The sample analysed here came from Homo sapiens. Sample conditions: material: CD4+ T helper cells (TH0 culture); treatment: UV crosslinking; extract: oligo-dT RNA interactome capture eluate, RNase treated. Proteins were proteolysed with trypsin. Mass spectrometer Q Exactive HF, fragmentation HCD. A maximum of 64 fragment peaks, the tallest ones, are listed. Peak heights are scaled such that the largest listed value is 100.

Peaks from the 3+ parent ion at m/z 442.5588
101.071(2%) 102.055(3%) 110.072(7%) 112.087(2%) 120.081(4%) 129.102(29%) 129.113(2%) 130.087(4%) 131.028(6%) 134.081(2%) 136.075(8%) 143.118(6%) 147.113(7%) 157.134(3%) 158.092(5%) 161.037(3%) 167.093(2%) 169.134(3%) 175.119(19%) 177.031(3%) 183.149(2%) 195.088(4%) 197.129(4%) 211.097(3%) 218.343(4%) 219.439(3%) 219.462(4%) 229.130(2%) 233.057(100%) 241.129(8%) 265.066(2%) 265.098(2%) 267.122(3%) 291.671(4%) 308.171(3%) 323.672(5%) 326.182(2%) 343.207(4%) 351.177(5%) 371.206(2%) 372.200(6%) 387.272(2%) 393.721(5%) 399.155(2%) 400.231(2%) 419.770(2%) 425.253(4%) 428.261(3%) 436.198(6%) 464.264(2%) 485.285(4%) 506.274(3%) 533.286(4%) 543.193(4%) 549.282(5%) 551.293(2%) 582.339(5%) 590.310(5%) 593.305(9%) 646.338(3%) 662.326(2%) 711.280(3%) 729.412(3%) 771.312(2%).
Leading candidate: [Carbamidomethyl]-VGHLSEPLM[Oxidation]NR, uncertain, 40% / VGH[Carbamidomethyl]LSEPLM[Oxidation]NR, outside chance, 35%
Localization is not certain.
Neutral mass: 1324.655 Da
Fragment annotation under the best match: 129.102 is a1, 175.119 is y1, 110.072 is H immonium, 436.198 is y3, 372.200 is y3-CH4SO, 158.092 is y1-NH3, 582.339 is y5-CH4SO, 323.672 is y5 2+, 549.282 is y4, 351.177 is b3, 533.286 is b5-H2O, 485.285 is y4-CH4SO, 291.671 is y5-CH4SO 2+, 646.338 is y5, 102.055 is E immonium, 308.171 is internal-GHL, 551.293 is b5, 112.087 is R-NH3 immonium, 464.264 is b4, 129.113 is R immonium, 662.326 is b6-H2O